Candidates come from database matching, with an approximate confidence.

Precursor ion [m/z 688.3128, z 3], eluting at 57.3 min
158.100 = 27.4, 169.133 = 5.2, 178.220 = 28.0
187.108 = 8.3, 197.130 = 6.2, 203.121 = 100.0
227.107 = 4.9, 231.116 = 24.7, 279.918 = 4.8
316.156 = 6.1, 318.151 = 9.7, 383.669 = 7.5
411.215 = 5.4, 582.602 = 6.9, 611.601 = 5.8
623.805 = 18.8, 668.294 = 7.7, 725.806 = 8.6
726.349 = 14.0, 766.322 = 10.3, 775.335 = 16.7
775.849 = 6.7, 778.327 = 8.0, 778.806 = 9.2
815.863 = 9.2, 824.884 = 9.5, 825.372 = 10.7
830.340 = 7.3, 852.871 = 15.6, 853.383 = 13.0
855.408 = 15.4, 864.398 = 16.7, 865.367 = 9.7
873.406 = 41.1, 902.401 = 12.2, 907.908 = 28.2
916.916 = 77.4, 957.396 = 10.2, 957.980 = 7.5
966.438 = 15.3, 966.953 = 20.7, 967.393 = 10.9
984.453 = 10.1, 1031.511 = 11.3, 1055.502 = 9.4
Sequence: MVSPVVDEIAEEYESSIK and a calcium ion in place of two protons (+37.947 Da), position not fixed by the fragments (confidence 0.90)
Source protein: Thioredoxin (trxA, P50254) | Location: 36-53 | Neutral mass: 2061.917 Da
Assigned peaks: a2 (203.121); y16++ (916.916); y15++ (873.406); y16-H2O++ (907.908); b2 (231.116); y13++ (775.335); y15-H2O++ (864.398); y7 (855.408); y17++ (966.438); y13-H2O++ (766.322); y8 (984.453); b3 (318.151); y14++ (824.884); y9 (1055.502); y14-H2O++ (815.863); y12++ (725.806); internal VS (187.108); y11++ (668.294); y15+++ (582.602); internal PV (197.130); internal PV-CO (169.133)

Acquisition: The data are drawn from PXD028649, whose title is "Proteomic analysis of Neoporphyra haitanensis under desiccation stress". Species sampled: Pyropia haitanensis. Sample conditions: material: thalli; treatment: desiccation to 5% relative water content. Proteins were subjected to digestion with trypsin. These are HCD spectra acquired on Orbitrap Fusion Lumos.